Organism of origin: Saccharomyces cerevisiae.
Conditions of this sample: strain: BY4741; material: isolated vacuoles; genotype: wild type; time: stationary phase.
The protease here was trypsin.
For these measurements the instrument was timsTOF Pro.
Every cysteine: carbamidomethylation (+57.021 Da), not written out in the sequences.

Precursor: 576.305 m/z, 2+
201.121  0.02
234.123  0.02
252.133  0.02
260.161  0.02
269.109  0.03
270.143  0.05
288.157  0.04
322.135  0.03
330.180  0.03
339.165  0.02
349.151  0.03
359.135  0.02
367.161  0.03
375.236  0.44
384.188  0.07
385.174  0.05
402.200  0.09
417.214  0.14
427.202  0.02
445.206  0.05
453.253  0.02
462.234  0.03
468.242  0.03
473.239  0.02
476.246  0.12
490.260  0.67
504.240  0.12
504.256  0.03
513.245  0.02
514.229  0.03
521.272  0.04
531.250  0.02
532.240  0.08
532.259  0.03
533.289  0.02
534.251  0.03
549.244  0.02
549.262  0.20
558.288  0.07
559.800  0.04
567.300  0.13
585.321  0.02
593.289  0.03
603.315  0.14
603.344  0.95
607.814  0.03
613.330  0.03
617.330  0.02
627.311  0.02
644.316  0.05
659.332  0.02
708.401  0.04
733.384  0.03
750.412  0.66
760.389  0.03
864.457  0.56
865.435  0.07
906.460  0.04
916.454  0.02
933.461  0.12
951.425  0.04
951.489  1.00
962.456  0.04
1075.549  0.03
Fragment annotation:
mz,ion
375.236,y3 +TVR
490.260,y4 +D
603.344,y5 +I
750.412,y6 +F
864.457,y7 +N
951.489,y8 +S
476.246,y8(2+)
201.121,b2 +SL
288.157,b3 +S
402.200,b4 +N
549.262,b5 +F
473.239,y4-17
733.384,y6-17
270.143,b3-18
384.188,b4-18
385.174,b4-17
531.250,b5-18
532.240,b5-17
260.161,a3
521.272,a5
567.300,precursor-18(2+)
349.151,SNF internal
462.234,LSNF internal
Best candidate: SLSNFIDTVR (prob. 99%)
Modified residues: none
Formula: C50H82N14O17
Calculated monoisotopic mass: 1150.5982 Da
Intensity explained: 76%
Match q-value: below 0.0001
Protein's organism: Saccharomyces cerevisiae